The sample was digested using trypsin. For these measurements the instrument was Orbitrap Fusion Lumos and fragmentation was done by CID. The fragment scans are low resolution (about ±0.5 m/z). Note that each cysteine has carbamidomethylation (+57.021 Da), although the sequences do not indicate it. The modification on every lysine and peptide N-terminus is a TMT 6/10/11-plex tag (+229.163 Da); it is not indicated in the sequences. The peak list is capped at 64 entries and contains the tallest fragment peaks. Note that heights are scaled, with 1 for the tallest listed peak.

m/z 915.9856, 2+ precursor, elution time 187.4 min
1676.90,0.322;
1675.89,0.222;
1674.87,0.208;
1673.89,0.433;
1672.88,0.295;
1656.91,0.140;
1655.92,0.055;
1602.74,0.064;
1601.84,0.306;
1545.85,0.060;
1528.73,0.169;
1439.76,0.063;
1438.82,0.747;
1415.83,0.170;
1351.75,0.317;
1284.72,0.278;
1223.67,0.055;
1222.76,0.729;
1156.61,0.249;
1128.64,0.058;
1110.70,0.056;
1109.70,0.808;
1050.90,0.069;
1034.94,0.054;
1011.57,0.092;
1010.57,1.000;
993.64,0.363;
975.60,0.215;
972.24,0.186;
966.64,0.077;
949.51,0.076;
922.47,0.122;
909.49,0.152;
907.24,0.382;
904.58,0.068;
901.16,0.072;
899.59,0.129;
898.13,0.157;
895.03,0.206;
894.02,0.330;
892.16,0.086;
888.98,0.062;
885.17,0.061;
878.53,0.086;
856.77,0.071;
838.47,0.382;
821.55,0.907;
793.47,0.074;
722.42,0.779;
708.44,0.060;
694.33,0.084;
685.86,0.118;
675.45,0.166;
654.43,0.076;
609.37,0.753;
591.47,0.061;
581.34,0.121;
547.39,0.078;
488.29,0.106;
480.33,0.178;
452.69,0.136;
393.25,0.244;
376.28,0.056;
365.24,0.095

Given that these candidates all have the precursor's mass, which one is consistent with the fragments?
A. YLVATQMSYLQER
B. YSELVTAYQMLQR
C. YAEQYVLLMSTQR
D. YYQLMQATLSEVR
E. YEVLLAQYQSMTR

(B)
How many b and y ions does each candidate match? 4 for A, 21 for B, 5 for C, 5 for D and 3 for E.

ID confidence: 0.99
Assignments: 365.24 -> a1, 393.25 -> b1, 480.33 -> b2, 547.39 -> y4, 581.34 -> a3, 591.47 -> b3-H2O, 609.37 -> b3, 675.45 -> y5, 722.42 -> b4, 793.47 -> a5, 821.55 -> b5, 838.47 -> y6, 904.58 -> b6-H2O, 907.24 -> prec-H2O++, 909.49 -> y7, 922.47 -> b6, 975.60 -> b7-H2O, 993.64 -> b7, 1010.57 -> y8, 1011.57 -> y8 M+1, 1109.70 -> y9, 1110.70 -> y9 M+1, 1128.64 -> a8, 1156.61 -> b8, 1222.76 -> y10, 1223.67 -> y10 M+1, 1284.72 -> b9, 1351.75 -> y11, 1415.83 -> b10, 1438.82 -> y12, 1439.76 -> y12 M+1, 1528.73 -> b11, 1656.91 -> b12